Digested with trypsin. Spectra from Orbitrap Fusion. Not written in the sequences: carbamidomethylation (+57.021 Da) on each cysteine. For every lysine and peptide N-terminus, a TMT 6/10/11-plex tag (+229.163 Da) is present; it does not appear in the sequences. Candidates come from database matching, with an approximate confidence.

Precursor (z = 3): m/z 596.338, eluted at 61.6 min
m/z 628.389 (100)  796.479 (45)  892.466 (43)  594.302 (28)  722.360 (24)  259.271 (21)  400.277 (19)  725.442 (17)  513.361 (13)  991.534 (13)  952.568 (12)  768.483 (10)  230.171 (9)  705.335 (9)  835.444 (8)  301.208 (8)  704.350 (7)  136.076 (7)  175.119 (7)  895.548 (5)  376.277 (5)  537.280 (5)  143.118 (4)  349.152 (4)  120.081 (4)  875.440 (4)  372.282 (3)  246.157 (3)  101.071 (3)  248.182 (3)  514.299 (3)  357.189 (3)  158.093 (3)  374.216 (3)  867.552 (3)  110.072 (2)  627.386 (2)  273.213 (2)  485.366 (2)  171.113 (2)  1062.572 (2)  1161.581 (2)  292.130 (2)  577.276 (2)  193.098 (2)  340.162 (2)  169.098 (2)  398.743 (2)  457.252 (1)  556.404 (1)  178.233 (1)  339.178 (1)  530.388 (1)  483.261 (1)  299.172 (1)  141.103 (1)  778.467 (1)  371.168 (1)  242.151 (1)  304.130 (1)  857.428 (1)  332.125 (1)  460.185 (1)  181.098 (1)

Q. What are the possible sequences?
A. AVIDPAVGLQGYQAR - 0.99

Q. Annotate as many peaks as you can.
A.
175.119: y_1
246.157: y_2
374.216: y_3
537.280: y_4
594.302: y_5
722.360: y_6
835.444: y_7
892.466: y_8
991.534: y_9
1062.572: y_10
301.208: b_1
400.277: b_2
513.361: b_3
628.389: b_4
725.442: b_5
796.479: b_6
895.548: b_7
952.568: b_8
158.093: y_1-NH3
357.189: y_3-NH3
577.276: y_5-NH3
705.335: y_6-NH3
875.440: y_8-NH3
778.467: b_6-H2O
273.213: a_1
372.282: a_2
485.366: a_3
768.483: a_6
867.552: a_7
141.103: PA-CO internal
143.118: AV-CO internal
169.098: PA internal
171.113: AV internal
242.151: LQ internal
292.130: YQ internal
299.172: GLQ internal
349.152: QGY internal
101.071: immonium Q
136.076: immonium Y
230.171: whole tag